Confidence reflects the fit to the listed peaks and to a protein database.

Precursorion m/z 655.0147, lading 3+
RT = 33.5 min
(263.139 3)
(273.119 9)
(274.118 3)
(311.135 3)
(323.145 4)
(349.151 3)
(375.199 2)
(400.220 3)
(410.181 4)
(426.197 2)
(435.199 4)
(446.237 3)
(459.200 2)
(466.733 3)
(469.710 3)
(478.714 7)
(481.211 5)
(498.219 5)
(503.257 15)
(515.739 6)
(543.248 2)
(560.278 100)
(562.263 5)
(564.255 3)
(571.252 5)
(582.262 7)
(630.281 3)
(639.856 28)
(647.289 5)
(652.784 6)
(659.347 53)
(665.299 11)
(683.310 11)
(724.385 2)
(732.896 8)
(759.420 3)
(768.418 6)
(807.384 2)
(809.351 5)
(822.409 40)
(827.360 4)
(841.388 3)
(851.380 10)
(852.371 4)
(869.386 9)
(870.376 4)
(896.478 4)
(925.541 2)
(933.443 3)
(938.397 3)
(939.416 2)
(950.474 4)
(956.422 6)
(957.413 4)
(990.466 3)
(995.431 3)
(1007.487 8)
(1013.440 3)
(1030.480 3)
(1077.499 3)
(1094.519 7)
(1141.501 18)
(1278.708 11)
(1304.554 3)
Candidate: GPSSVAWPATLHDAEALLK, 90%
PTMs: none; Mass error: +0.6 ppm; Source protein: histidine kinase (MXAN_0095, Q1DG45); Organism: Myxococcus xanthus; Observed mass: 1962.022 Da; Order not fixed by the main ion series: G1-V5, P8-L11, D13-K19
Marked peaks: y(7) 759.420, y(8) 896.478, y(12) 1278.708, y(12)^2 639.856, y(13)^2 732.896, y(14)^2 768.418, y(13)-17^2 724.385, b(4)-18 311.135
Likely interfering peptide: NAHSATTWSGQYVGGAEAR [z=3] - b(3) 323.145, y(3) 375.199, b(4) 410.181, y(4) 446.237, y(5) 503.257, y(6) 560.278, b(6) 582.262, y(7) 659.347, b(7) 683.310, y(8) 822.409, b(8) 869.386, y(9) 950.474, b(9) 956.422, y(10) 1007.487, b(10) 1013.440, y(11) 1094.519, b(11) 1141.501

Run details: The biological material was derived from Myxococcus xanthus. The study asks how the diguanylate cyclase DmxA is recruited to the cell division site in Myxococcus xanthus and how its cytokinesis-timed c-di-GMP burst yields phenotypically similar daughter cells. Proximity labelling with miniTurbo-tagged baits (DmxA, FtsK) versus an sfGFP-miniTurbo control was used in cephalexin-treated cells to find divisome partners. Sample conditions: material: cells; treatment: biotin 100 µM and cephalexin 35 µg/ml; time: 4 h; medium: 1% CTT liquid medium; extract: streptavidin enrichment of biotinylated proteins, on-bead tryptic digest. Proteolytic enzyme: trypsin. These are HCD spectra acquired on Orbitrap Exploris 480.